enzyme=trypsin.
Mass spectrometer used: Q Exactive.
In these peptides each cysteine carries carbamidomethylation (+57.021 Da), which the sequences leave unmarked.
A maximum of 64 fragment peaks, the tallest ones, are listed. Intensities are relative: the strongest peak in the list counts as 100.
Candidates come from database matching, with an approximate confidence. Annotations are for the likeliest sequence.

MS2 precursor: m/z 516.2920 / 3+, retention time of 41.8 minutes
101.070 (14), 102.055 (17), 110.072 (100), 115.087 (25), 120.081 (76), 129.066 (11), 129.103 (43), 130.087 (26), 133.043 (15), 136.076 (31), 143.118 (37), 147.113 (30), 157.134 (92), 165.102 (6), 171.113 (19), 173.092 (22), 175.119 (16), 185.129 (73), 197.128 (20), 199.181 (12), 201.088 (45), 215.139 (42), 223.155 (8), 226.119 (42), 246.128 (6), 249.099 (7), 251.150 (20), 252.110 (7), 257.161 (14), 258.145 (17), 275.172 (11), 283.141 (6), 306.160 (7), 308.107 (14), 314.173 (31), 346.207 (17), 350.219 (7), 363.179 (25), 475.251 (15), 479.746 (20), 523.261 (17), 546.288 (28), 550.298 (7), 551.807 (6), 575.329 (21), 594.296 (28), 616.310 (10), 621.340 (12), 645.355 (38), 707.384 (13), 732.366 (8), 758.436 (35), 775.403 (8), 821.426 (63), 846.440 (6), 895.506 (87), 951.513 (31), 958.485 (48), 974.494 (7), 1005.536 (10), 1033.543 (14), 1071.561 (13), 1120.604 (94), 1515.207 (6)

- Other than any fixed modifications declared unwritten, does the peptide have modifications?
  Nope.

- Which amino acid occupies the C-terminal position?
  Lysine, K.

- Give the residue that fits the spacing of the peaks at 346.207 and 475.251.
  The distance between the peaks is 129.044, which fits the residue mass of glutamate (E), 129.043.

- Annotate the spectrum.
  y_1 +K (147.113), y_2 +Q (275.172), y_3 +A (346.207), y_4 +E (475.251), y_5 +A (546.288), y_6 +V (645.355), y_7 +L (758.436), y_8 +H (895.506), y_10 +PQ (1120.604), b_2 +LA (185.129), b_3 +E (314.173), y_1-H2O (129.103), y_1-NH3 (130.087), y_2-H2O (257.161), y_2-NH3 (258.145), y_9-H2O (1005.536), y_10-H2O 2+ (551.807), a_2 (157.134), internal-VA-CO (143.118), internal-VA (171.113), internal-AE-CO (173.092), internal-AE (201.088), internal-HL-CO (223.155), internal-PQ (226.119), internal-HL (251.150), internal-HLV (350.219), internal-PQH (363.179), internal-PQHLV (575.329), immonium Q (101.070), immonium E (102.055), immonium H (110.072)

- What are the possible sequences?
  LAEIPQHLVAEAQK
Conf.: 99%

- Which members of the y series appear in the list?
  y1, y2, y3, y4, y5, y6, y7, y8 and y10.

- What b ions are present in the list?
  b2 and b3.

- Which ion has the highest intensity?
  m/z 110.072 = immonium H; the immonium ion of histidine.

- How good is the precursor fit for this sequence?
  Error +1.7 ppm vs. calculated m/z 516.2911.